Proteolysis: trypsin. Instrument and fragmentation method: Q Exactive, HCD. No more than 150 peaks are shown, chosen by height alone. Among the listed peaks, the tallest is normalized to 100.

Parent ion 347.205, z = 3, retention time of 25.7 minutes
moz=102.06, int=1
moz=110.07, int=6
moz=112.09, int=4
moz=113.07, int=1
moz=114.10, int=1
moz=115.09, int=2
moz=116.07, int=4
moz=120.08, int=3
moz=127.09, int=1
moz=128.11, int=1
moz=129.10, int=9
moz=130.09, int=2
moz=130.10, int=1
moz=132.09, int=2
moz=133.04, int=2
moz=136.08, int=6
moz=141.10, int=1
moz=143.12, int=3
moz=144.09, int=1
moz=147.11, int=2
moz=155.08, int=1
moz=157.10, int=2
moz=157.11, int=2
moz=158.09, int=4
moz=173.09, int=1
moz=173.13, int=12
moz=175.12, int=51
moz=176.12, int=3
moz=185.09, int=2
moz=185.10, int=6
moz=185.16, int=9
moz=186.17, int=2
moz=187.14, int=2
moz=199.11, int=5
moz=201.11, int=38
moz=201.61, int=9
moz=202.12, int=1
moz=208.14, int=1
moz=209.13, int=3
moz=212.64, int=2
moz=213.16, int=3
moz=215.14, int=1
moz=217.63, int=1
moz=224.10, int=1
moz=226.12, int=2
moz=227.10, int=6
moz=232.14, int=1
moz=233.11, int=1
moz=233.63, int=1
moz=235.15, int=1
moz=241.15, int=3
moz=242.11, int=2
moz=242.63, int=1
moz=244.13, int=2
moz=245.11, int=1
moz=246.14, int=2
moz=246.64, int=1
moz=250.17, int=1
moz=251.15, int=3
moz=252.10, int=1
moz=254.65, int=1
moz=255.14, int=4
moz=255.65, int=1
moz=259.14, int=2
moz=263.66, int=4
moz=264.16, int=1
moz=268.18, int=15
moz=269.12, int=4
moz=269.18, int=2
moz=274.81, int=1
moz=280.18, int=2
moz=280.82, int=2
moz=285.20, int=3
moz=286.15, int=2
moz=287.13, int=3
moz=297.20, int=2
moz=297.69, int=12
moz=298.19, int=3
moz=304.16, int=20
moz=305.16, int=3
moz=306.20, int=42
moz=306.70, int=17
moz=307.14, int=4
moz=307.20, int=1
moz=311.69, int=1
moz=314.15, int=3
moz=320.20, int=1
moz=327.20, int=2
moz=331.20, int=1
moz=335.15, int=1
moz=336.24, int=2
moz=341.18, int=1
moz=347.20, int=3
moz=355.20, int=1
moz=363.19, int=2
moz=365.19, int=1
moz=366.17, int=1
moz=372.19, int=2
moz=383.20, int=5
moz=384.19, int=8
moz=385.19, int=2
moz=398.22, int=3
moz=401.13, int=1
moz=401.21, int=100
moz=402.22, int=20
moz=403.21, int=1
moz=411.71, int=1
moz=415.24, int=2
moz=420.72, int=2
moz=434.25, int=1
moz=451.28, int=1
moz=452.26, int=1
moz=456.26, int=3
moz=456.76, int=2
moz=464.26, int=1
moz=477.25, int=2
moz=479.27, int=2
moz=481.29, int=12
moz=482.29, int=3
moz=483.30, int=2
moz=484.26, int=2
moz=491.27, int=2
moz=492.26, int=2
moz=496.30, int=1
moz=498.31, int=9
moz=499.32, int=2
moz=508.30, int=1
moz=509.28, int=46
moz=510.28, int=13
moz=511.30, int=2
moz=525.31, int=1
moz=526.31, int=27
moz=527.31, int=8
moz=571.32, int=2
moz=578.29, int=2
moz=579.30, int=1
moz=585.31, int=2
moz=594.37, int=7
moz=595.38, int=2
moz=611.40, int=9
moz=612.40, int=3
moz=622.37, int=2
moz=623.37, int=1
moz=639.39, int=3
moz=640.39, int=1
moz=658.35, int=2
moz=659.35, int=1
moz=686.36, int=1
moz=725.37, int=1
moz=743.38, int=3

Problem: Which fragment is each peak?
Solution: 102.06 imm E | 112.09 imm R-17 | 157.10 PS-28 internal | 157.11 y1-18 | 158.09 y1-17 | 175.12 y1 | 176.12 y1 13C | 185.09 PS internal | 199.11 PE-28 internal | 201.11 y3(2+) | 201.61 y3(2+) 13C | 224.10 PSG-18 internal | 227.10 PE internal | 235.15 b4(2+) | 242.11 PSG internal | 254.65 b5-18(2+) | 255.14 b5-17(2+) | 255.65 b5-17(2+) 13C | 263.66 b5(2+) | 264.16 b5(2+) 13C | 268.18 b2-17 | 269.18 b2-17 13C | 285.20 b2 | 286.15 y2-18 | 287.13 y2-17 | 304.16 y2 | 305.16 y2 13C | 311.69 b6-17(2+) | 320.20 b6(2+) | 347.20 parent(3+) | 383.20 y3-18 | 384.19 y3-17 | 385.19 y3-17 13C | 398.22 RPSG internal | 401.21 y3 | 402.22 y3 13C | 451.28 b4-18 | 452.26 b4-17 | 456.26 y8(2+) | 456.76 y8(2+) 13C | 498.31 a5 | 499.32 a5 13C | 508.30 b5-18 | 509.28 b5-17 | 510.28 b5-17 13C | 526.31 b5 | 527.31 b5 13C | 571.32 y5 | 611.40 a6 | 612.40 a6 13C | 622.37 b6-17 | 623.37 b6-17 13C | 639.39 b6 | 640.39 b6 13C | 658.35 y6 | 659.35 y6 13C

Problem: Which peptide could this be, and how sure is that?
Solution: KRPSGIPER - 99%

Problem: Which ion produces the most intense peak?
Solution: Ion: y3. m/z: 401.21. Corresponds to the last 3 residues (PER), charge 1+.

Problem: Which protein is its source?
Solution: Immunoglobulin lambda variable 3-1 (IGLV3-1, P01715, Homo sapiens), residues 71 to 79; it is shared, with other genes numbering 1.